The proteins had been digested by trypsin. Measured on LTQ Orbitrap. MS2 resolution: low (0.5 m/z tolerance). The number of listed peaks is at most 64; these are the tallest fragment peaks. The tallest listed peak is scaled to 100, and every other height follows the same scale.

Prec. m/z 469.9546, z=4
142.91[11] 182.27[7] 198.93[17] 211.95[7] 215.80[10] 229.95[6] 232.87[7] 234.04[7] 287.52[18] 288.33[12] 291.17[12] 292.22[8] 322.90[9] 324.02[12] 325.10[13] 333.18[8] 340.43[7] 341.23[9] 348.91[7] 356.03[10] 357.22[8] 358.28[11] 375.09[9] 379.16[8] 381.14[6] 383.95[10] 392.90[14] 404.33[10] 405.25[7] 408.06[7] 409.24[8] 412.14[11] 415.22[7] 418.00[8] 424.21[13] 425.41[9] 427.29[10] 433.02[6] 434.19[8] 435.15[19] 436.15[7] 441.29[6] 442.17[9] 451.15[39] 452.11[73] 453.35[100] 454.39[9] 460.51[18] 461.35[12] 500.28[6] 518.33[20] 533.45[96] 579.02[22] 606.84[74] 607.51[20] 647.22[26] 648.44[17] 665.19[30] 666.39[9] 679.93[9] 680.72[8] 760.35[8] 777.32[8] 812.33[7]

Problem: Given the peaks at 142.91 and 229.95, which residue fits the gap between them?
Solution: Delta = 87.04; match: serine (S) (residue mass 87.03).

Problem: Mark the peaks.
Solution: b2 (142.91); b3 (229.95); y8³⁺ (356.03); b4 (358.28); y3 (412.14); y7²⁺ (453.35); b5-H2O (500.28); b5 (518.33); y8²⁺ (533.45); y9²⁺ (606.84); b6-H2O (647.22); b6 (665.19); b6 isotope (666.39); y11²⁺ (760.35); b7 (812.33)

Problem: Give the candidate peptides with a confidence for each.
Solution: AASQC[+57.0215]M[+15.9949]FC[+57.0215]AYVC[+57.0215]HKK
Confidence: 0.99

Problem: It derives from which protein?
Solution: PDZ domain-containing protein 8 (Pdzd8, B9EJ80), residues 858 to 872.

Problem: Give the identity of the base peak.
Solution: Identity of m/z 453.35: y7²⁺ - the last 7 residues (AYVCHKK), charge 2+.

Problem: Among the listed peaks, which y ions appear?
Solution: y3, y7, y8, y9 and y11.